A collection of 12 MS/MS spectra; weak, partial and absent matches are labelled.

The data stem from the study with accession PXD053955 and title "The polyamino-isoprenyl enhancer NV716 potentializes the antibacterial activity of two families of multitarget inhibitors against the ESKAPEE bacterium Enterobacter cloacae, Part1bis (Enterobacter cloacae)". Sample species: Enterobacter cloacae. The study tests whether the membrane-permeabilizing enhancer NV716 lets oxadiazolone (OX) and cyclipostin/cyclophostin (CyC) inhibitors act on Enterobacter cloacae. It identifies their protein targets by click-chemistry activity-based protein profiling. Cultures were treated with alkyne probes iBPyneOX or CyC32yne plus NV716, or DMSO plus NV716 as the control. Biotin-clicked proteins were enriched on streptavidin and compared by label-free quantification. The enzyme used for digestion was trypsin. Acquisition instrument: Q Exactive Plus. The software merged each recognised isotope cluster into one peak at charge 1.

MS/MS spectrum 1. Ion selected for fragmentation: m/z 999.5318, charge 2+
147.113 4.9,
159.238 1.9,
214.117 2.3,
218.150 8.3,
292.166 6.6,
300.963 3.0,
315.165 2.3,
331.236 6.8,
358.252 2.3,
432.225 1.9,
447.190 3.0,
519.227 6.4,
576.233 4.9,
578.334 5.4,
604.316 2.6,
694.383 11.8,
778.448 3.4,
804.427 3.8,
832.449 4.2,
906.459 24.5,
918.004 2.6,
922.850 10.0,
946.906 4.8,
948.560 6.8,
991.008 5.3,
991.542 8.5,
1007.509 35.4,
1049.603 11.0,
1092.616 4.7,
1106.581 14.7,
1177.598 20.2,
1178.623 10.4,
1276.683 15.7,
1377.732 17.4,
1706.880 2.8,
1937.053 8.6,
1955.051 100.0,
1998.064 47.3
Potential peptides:
* YKGTK(+43.01)TVAVTPDYAEIAK [90%]
Monoisotopic mass: 1997.0470 Da; Precursor mass error: +1.0 ppm; Backbone bonds with an ion: 12 of 17; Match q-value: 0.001
Assignments:
  147.113 y1
  218.150 y2
  331.236 y3
  694.383 y6
  906.459 y8
  1007.509 y9
  1106.581 y10
  1177.598 y11
  1276.683 y12
  1377.732 y13
  1706.880 y16
  918.004 y17++
  292.166 b2
  1092.616 b10
  432.225 b4-H2O
  604.316 b5-NH3
  804.427 b7-NH3
  991.008 precursor-NH3++
  1998.064 precursor
  447.190 internal-PDYA
  576.233 internal-PDYAE

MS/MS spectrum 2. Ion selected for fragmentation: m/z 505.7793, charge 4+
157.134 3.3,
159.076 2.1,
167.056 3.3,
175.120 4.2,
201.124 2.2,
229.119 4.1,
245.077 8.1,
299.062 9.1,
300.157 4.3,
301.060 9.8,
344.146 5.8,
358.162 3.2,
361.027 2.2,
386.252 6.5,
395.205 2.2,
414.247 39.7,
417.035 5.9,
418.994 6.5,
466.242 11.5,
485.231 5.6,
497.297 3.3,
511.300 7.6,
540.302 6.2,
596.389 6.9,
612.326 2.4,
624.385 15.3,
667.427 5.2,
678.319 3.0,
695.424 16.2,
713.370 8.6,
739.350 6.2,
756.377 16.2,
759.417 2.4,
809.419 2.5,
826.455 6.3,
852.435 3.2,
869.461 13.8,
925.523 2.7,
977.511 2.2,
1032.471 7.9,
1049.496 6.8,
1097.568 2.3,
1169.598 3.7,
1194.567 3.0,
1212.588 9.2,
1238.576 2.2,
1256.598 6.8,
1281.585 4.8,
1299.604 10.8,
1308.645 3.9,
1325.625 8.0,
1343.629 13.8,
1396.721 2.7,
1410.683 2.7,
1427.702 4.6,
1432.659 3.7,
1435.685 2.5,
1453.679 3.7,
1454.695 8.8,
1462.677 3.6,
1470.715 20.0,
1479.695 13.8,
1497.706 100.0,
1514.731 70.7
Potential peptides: unknown

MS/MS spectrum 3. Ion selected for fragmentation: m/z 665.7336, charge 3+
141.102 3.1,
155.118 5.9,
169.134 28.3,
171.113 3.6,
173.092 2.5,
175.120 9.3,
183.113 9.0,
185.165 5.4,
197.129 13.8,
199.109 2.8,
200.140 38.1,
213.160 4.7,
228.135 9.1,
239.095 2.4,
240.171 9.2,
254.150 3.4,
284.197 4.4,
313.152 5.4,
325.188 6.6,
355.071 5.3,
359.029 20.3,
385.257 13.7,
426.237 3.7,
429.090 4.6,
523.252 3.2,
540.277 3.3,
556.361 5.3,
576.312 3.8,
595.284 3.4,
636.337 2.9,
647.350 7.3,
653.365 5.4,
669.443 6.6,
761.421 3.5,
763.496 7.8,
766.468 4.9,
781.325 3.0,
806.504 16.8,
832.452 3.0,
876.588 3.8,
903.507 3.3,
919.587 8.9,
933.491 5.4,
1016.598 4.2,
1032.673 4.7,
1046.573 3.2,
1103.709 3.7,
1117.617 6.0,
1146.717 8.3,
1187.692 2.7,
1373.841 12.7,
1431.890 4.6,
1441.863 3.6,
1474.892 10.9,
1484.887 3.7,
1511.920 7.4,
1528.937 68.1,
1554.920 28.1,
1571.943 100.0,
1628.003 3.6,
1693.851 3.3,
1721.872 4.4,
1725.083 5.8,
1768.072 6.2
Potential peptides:
* NLPVPTNLNLIHLK(+43.01)PLR [90%]
Monoisotopic mass: 1994.1789 Da; Precursor mass error: +0.0 ppm; Backbone bonds with an ion: 13 of 16; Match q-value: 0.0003
Assignments:
  175.120 y1
  385.257 y3
  556.361 y4
  669.443 y5
  806.504 y6
  919.587 y7
  1032.673 y8
  1146.717 y9
  1373.841 y11
  1474.892 y12
  1571.943 y13
  1768.072 y15
  228.135 b2
  325.188 b3
  1554.920 y13-NH3
  832.452 b8-NH3
  200.140 a2
  169.134 internal-PV-CO
  171.113 internal-PT-CO
  197.129 internal-PV
  199.109 internal-PT
  313.152 internal-PTN
  426.237 internal-PTNL
  540.277 internal-PTNLN
  653.365 internal-PTNLNL

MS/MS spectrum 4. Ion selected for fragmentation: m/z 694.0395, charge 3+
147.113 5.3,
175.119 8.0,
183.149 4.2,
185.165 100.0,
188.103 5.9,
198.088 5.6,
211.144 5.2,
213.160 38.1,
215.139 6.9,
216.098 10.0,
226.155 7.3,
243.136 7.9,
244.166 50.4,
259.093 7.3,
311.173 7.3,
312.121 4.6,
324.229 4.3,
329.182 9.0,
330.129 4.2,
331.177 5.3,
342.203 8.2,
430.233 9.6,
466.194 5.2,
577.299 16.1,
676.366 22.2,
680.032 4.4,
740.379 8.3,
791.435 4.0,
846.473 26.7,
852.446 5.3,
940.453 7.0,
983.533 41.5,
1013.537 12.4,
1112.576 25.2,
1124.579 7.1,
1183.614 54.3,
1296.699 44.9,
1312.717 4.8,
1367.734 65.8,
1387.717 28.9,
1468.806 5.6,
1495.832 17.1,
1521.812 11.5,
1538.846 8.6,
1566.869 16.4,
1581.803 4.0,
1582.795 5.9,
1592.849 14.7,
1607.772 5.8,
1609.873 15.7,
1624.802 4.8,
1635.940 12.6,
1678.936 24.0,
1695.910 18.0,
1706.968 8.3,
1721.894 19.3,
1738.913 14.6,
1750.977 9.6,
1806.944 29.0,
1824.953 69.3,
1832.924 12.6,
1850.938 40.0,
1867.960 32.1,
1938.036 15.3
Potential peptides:
* VIEEAK(+43.01)ALAEHGIVFGEPK [90%]
Monoisotopic mass: 2079.1001 Da; Precursor mass error: -1.6 ppm; Backbone bonds with an ion: 15 of 18; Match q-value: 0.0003
Assignments:
  147.113 y1
  244.166 y2
  430.233 y4
  577.299 y5
  676.366 y6
  846.473 y8
  983.533 y9
  1112.576 y10
  1183.614 y11
  1296.699 y12
  1367.734 y13
  1538.846 y14
  1609.873 y15
  1738.913 y16
  1867.960 y17
  213.160 b2
  342.203 b3
  226.155 y2-H2O
  1521.812 y14-NH3
  1592.849 y15-NH3
  1721.894 y16-NH3
  1850.938 y17-NH3
  1387.717 b13-NH3
  185.165 a2
  215.139 internal-IE-CO
  243.136 internal-IE
  259.093 internal-EE
  312.121 internal-EEA-H2O
  330.129 internal-EEA

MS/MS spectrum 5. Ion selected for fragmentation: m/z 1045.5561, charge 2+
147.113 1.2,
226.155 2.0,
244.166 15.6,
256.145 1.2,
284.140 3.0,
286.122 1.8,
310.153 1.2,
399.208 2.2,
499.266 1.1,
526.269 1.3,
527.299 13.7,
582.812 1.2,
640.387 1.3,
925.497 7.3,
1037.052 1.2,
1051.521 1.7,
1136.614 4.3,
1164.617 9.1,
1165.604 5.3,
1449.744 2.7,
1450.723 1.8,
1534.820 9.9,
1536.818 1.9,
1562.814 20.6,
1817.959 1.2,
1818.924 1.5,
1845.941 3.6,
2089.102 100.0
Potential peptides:
* RAEAAPAAAAGGGIPGMLPWPK selected as M+1 [90%]
Monoisotopic mass: 2088.0939 Da; Backbone bonds with an ion: 7 of 21; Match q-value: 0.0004
Assignments:
  147.113 y1
  244.166 y2
  527.299 y4
  640.387 y5
  925.497 y8
  499.266 b5
  1051.521 b13
  526.269 b13++
  1164.617 b14
  582.812 b14++
  1449.744 b17
  1562.814 b18
  1845.941 b20
  226.155 y2-H2O
  1136.614 a14
  1534.820 a18
  1817.959 a20
  2089.102 precursor
  286.122 internal-PGM
  399.208 internal-IPGM

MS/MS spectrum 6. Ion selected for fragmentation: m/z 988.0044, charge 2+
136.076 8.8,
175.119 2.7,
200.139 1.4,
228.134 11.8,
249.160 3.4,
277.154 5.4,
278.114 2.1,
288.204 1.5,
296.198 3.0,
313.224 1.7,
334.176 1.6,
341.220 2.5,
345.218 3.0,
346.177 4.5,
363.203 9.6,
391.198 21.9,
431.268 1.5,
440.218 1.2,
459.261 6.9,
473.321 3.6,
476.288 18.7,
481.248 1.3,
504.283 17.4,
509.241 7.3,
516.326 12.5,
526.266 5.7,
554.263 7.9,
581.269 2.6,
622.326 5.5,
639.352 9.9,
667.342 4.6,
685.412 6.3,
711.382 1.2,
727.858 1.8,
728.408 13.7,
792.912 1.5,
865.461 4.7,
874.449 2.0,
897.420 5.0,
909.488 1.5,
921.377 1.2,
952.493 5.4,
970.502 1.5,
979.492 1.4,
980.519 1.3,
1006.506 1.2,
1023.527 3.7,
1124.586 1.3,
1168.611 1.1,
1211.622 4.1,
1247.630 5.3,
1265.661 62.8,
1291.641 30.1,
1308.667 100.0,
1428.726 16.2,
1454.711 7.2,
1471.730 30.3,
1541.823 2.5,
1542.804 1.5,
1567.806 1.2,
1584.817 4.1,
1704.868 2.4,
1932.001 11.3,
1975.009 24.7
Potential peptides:
* GGIYLYPSTASHPDGK(+43.01)LR [90%]
Monoisotopic mass: 1973.9959 Da; Precursor mass error: -0.8 ppm; Backbone bonds with an ion: 13 of 17; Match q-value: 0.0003
Assignments:
  175.119 y1
  288.204 y2
  516.326 y4
  728.408 y6
  865.461 y7
  1124.586 y10
  1211.622 y11
  1308.667 y12
  1471.730 y13
  1584.817 y14
  792.912 y14++
  874.449 y15++
  228.134 b3
  391.198 b4
  504.283 b5
  667.342 b6
  952.493 b9
  1023.527 b10
  711.382 y6-NH3
  1006.506 y9-NH3
  1291.641 y12-NH3
  1454.711 y13-NH3
  727.858 y13-NH3++
  1567.806 y14-NH3
  200.139 a3
  363.203 a4
  476.288 a5
  639.352 a6
  979.492 precursor-NH3++
  1975.009 precursor
  249.160 internal-IY-CO
  277.154 internal-IY
  334.176 internal-GIY
  440.218 internal-YLY
  581.269 internal-PSTASH
  136.076 imm Y

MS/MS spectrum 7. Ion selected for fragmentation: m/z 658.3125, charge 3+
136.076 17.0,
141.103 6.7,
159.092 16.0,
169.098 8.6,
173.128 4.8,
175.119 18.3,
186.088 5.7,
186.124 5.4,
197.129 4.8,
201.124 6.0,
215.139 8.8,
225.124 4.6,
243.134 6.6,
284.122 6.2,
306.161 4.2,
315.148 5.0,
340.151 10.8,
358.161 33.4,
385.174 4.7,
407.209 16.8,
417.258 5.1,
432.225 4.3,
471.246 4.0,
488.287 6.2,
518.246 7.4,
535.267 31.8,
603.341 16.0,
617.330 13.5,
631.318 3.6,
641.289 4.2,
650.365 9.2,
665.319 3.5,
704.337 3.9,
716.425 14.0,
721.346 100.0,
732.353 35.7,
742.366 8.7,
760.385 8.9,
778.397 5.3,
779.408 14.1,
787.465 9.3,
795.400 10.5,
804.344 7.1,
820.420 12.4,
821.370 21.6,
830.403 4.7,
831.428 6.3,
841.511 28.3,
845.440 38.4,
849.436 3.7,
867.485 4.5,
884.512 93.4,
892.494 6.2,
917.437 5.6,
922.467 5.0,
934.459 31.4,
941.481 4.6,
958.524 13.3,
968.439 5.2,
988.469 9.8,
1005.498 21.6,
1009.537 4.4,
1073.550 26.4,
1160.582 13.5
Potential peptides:
* K(+43.01)EIEDYFANVWQTMR [45%]
* (+43.01)-KEIEDYFANVWQTMR [40%]
The doubt is over which residue is modified.
Assignments (top candidate):
  175.119 y1
  306.161 y2
  407.209 y3
  535.267 y4
  721.346 y5
  820.420 y6
  934.459 y7
  1005.498 y8
  821.370 b6
  968.439 b7
  518.246 y4-NH3
  917.437 y7-NH3
  988.469 y8-NH3
  284.122 b2-NH3
  804.344 b6-NH3
  340.151 internal-IED-H2O
  358.161 internal-IED
  432.225 internal-FANV
  136.076 imm Y
  159.092 imm W

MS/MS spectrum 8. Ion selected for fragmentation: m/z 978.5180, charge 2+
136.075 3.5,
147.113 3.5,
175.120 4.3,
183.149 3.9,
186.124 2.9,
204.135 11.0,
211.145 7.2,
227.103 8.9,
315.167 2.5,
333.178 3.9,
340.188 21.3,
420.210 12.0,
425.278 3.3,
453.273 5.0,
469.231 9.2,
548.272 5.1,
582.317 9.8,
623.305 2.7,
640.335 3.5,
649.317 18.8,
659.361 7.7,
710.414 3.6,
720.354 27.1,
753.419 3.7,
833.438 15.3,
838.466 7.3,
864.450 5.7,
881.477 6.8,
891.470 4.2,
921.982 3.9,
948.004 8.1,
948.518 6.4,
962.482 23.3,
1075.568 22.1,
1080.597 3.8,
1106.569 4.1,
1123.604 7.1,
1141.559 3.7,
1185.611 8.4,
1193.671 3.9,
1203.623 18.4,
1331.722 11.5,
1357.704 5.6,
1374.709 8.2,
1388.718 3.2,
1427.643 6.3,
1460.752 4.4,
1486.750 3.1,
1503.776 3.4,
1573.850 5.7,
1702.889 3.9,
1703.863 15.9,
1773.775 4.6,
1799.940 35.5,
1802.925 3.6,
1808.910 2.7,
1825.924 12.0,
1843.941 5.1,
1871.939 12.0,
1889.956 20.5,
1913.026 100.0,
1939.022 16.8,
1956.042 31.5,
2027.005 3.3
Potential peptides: not identified

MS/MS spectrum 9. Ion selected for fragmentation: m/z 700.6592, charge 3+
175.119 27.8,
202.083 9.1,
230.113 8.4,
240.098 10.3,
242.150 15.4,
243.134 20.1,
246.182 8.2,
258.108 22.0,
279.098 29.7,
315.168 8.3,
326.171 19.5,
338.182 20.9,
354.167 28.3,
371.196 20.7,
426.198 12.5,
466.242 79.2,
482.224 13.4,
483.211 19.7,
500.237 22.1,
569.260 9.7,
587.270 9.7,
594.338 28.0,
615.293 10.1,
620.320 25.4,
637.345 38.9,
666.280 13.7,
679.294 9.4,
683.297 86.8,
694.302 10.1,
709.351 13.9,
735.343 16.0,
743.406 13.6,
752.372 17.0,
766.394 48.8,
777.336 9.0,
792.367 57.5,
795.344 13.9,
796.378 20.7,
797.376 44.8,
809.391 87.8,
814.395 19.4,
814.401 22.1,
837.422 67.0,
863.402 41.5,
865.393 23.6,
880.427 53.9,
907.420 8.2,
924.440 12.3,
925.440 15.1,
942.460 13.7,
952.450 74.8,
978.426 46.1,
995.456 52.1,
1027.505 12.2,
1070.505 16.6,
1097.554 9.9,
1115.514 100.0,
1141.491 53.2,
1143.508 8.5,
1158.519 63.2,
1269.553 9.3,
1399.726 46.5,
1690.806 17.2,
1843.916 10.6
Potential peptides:
* QEIESNLQYDAGDK(+43.01)GAYR [90%]
Monoisotopic mass: 2098.9556 Da; Precursor mass error: +0.1 ppm; Backbone bonds with an ion: 14 of 17; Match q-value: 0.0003
Assignments:
  175.119 y1
  338.182 y2
  466.242 y4
  637.345 y5
  752.372 y6
  809.391 y7
  880.427 y8
  995.456 y9
  1158.519 y10
  865.393 y15++
  258.108 b2
  371.196 b3
  500.237 b4
  587.270 b5
  814.395 b7
  942.460 b8
  620.320 y5-NH3
  735.343 y6-NH3
  792.367 y7-NH3
  863.402 y8-NH3
  978.426 y9-NH3
  1141.491 y10-NH3
  1269.553 y11-NH3
  240.098 b2-H2O
  354.167 b3-NH3
  482.224 b4-H2O
  483.211 b4-NH3
  569.260 b5-H2O
  683.297 b6-H2O
  796.378 b7-H2O
  797.376 b7-NH3
  924.440 b8-H2O
  230.113 a2
  202.083 internal-SN
  242.150 internal-LQ
  243.134 internal-EI
  279.098 internal-YD
  315.168 internal-SNL

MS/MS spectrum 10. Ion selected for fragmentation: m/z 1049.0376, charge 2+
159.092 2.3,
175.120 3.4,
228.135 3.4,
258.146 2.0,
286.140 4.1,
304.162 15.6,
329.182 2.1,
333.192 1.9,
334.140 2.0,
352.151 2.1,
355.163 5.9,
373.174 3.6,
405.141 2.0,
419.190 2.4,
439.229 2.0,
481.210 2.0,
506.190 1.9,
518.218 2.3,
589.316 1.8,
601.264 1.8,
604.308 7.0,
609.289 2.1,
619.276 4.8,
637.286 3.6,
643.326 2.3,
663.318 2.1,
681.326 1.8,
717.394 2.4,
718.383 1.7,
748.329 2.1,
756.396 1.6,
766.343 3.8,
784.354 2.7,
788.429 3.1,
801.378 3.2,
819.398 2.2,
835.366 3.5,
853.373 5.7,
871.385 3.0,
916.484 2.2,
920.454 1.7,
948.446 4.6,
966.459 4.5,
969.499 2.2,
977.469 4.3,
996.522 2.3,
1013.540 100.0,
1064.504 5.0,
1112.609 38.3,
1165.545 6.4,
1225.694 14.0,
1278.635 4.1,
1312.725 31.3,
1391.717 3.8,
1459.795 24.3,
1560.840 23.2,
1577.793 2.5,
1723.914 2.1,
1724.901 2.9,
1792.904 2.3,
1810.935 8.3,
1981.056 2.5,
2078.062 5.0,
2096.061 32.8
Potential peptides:
* DGISYTFSIVPQALGKDER selected as M+1 [99%]
Monoisotopic mass: 2095.0586 Da; Backbone bonds with an ion: 16 of 18; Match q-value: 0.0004; From protein: Formate acetyltransferase (pflB, A0A7H8UCN3)
Assignments:
  175.120 y1
  304.162 y2
  419.190 y3
  604.308 y5
  717.394 y6
  788.429 y7
  916.484 y8
  1013.540 y9
  1112.609 y10
  1225.694 y11
  1312.725 y12
  1459.795 y13
  1560.840 y14
  1723.914 y15
  1810.935 y16
  1981.056 y18
  286.140 b3
  373.174 b4
  637.286 b6
  784.354 b7
  871.385 b8
  1792.904 b17
  996.522 y9-NH3
  355.163 b4-H2O
  619.276 b6-H2O
  766.343 b7-H2O
  853.373 b8-H2O
  966.459 b9-H2O
  258.146 a3
  609.289 a6
  2096.061 precursor
  334.140 internal-SYT-H2O
  352.151 internal-SYT

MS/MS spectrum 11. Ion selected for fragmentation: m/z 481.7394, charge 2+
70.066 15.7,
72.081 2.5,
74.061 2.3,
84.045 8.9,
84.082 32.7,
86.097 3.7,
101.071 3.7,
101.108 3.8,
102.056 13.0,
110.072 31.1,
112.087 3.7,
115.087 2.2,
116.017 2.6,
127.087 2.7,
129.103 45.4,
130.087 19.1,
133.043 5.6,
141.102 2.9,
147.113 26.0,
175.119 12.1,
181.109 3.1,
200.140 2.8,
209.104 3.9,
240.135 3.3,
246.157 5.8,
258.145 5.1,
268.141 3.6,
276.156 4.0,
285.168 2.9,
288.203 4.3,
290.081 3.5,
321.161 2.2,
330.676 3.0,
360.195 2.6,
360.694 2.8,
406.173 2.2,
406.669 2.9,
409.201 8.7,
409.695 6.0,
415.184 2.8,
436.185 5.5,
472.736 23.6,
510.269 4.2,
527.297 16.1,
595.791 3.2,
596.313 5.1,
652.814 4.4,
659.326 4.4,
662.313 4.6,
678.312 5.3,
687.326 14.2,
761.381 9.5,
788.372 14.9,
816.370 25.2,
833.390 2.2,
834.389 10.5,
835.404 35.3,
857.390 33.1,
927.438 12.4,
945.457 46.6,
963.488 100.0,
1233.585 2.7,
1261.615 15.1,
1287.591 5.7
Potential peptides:
* KEQEATEK [90%]
Monoisotopic mass: 961.4716 Da; Precursor mass error: -7.7 ppm; Backbone bonds with an ion: 4 of 7; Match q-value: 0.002
Assignments:
  147.113 y1
  276.156 y2
  834.389 y7
  258.145 b2
  687.326 b6
  816.370 b7
  129.103 y1-H2O
  130.087 y1-NH3
  240.135 b2-H2O
  101.108 a1
  472.736 precursor-H2O++
  74.061 imm T
  84.045 imm E-H2O
  84.082 imm K-NH3
  101.071 imm Q
  102.056 imm E

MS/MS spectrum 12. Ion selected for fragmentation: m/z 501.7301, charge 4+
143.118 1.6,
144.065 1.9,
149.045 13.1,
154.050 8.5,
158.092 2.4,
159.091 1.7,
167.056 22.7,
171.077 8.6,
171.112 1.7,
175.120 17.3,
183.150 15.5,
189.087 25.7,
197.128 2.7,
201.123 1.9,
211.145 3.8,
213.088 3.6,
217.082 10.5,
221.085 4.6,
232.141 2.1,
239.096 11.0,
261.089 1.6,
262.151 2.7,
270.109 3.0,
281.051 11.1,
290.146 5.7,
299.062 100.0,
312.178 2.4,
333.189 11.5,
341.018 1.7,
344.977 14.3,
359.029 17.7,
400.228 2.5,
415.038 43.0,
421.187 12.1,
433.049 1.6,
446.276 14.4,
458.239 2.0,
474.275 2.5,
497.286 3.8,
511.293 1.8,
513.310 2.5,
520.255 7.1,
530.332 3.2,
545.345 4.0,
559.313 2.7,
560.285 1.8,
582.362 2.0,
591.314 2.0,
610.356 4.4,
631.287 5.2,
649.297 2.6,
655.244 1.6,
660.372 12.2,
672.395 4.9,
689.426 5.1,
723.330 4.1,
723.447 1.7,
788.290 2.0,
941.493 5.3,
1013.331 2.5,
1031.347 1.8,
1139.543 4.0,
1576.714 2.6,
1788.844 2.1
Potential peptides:
* SEPIKGDVLNYDEVMDR plus an aluminium ion in place of three protons (+23.958 Da), site not determined [40%]
* other [60%]
Assignments:
  175.120 y1
  290.146 y2
  421.187 y3
  520.255 y4
  649.297 y5
  788.290 y6
  217.082 b2
  158.092 y1-NH3
  631.287 y5-H2O
  189.087 a2